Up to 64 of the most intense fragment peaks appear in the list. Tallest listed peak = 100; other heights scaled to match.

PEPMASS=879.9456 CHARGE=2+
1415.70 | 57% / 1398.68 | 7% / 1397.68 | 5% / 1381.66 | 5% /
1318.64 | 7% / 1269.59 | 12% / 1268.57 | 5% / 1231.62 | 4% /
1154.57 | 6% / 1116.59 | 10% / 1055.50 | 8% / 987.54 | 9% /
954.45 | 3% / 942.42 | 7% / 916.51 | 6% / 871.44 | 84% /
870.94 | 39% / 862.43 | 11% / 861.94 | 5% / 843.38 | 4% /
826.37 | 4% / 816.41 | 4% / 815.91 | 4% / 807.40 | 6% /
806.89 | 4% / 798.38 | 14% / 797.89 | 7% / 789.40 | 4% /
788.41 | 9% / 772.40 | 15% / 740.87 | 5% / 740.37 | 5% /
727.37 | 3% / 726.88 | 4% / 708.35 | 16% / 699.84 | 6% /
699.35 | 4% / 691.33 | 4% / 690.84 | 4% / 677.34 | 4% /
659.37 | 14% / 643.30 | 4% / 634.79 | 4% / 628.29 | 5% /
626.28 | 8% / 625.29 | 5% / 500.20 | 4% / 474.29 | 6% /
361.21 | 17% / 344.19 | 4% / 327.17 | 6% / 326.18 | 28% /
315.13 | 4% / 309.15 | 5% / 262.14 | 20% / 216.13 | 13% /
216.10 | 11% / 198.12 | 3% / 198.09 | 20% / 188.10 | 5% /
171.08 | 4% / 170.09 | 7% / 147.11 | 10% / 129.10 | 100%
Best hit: QSKPSDEAKEGQIVDK
Est. probability: 0.99
Formula: C73H123N21O29
Monoisotopic mass: 1757.8796 Da
Backbone bonds with an ion: 14 of 15
Stretches of unproven order: G11-Q12
Ions assigned:
1415.70 | 57% y13 / 1398.68 | 7% b13 / 1397.68 | 5% y13-H2O / 1381.66 | 5% b13-NH3 /
1318.64 | 7% y12 / 1269.59 | 12% ? / 1268.57 | 5% b12-NH3 / 1231.62 | 4% y11 /
1154.57 | 6% ? / 1116.59 | 10% y10 / 1055.50 | 8% ? / 987.54 | 9% y9 /
954.45 | 3% b9-NH3 / 942.42 | 7% ? / 916.51 | 6% y8 / 871.44 | 84% p-NH3++ /
870.94 | 39% p-H2O++ / 862.43 | 11% ? / 861.94 | 5% ? / 843.38 | 4% b8 /
826.37 | 4% ? / 816.41 | 4% y15++ M+1 / 815.91 | 4% y15++ / 807.40 | 6% y15-NH3++ /
806.89 | 4% b15++ / 798.38 | 14% b15-NH3++ / 797.89 | 7% b15-H2O++ / 789.40 | 4% ? /
788.41 | 9% y7 / 772.40 | 15% y14++ / 740.87 | 5% b14-NH3++ / 740.37 | 5% b14-H2O++ /
727.37 | 3% ? / 726.88 | 4% ? / 708.35 | 16% y13++ / 699.84 | 6% b13++ /
699.35 | 4% y13-H2O++ / 691.33 | 4% b13-NH3++ / 690.84 | 4% b13-H2O++ / 677.34 | 4% ? /
659.37 | 14% y6 / 643.30 | 4% b6 / 634.79 | 4% b12-NH3++ / 628.29 | 5% internal PSDEAK /
626.28 | 8% b6-NH3 / 625.29 | 5% b6-H2O / 500.20 | 4% internal PSDEA / 474.29 | 6% y4 /
361.21 | 17% y3 / 344.19 | 4% b3 / 327.17 | 6% b3-NH3 / 326.18 | 28% b3-H2O /
315.13 | 4% internal EGQ / 309.15 | 5% ? / 262.14 | 20% y2 / 216.13 | 13% internal SK /
216.10 | 11% b2 / 198.12 | 3% internal SK-H2O / 198.09 | 20% b2-H2O / 188.10 | 5% a2 /
171.08 | 4% ? / 170.09 | 7% ? / 147.11 | 10% y1 / 129.10 | 100% y1-H2O

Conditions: Proteolytic enzyme: trypsin. Mass spectrometer Orbitrap Exploris 480, fragmentation HCD.